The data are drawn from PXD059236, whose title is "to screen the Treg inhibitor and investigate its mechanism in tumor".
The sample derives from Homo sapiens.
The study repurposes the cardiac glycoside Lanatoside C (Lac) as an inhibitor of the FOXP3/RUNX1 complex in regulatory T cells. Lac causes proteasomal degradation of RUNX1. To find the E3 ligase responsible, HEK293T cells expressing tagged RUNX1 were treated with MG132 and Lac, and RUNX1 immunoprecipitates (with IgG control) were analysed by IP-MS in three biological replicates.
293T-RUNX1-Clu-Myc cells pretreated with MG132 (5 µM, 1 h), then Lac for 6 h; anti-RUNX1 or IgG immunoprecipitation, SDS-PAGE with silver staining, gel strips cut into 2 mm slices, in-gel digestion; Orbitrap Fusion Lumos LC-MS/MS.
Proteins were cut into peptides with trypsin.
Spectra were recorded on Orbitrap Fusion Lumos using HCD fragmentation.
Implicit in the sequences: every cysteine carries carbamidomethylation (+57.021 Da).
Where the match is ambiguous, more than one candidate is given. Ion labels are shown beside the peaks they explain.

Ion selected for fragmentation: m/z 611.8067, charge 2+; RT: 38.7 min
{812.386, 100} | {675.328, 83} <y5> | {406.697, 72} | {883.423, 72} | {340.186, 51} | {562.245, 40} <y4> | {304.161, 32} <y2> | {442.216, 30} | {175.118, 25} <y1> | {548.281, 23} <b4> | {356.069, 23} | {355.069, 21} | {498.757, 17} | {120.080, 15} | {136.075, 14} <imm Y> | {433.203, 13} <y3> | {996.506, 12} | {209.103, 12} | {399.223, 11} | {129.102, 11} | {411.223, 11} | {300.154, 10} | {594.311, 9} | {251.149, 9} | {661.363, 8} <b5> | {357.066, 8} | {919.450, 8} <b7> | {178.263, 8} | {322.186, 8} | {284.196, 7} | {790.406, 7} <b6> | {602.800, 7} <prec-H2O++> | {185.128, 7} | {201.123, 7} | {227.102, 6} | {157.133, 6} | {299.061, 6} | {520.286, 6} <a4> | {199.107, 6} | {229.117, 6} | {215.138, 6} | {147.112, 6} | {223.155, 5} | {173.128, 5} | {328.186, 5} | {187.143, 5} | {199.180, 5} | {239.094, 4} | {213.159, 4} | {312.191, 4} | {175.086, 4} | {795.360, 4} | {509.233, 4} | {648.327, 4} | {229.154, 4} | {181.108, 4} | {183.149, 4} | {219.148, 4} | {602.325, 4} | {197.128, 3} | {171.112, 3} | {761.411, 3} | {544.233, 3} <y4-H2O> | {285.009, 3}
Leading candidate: QYKQIEEER
Confidence: uncertain
Not ruled out: QYKQEIEER, outside chance
Precursor neutral mass: 1221.599 Da